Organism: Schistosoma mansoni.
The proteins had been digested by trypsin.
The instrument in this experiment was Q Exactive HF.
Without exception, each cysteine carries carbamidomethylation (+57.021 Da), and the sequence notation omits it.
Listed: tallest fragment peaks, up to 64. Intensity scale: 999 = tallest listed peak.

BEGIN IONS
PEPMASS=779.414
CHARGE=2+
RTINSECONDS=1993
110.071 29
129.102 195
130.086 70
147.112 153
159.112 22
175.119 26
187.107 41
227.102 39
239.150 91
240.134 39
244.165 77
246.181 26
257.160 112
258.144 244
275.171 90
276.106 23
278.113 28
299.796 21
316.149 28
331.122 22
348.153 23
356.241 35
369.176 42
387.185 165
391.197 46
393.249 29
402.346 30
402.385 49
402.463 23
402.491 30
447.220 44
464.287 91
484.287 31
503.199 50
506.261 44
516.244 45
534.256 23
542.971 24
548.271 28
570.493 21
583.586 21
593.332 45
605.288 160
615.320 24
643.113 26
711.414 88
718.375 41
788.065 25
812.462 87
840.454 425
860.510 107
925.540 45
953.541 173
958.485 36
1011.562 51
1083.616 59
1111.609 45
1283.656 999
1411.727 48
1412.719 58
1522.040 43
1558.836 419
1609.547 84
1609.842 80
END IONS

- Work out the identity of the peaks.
  147.112 y1 +K, 275.171 y2 +Q, 447.220 y4 +GD, 548.271 y5 +T, 605.288 y6 +G, 718.375 y7 +I, 484.287 b4, 711.414 b6 +VQ, 840.454 b7 +E, 953.541 b8 +I, 1111.609 b10 +GT, 1283.656 b12 +GD, 1411.727 b13 +Q, 129.102 y1-18, 130.086 y1-17, 257.160 y2-18, 258.144 y2-17, 239.150 b2-17, 812.462 a7, 925.540 a8, 1083.616 a10, 331.122 int(GTGD), 1412.719 b13 isotope

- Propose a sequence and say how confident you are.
  VRVEVQEIGTGDQK
Posterior probability: 99%
Runners-up: nothing close

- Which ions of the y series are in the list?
  y1, y2, y4, y5, y6 and y7.

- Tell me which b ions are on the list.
  b4, b6, b7, b8, b10, b12 and b13.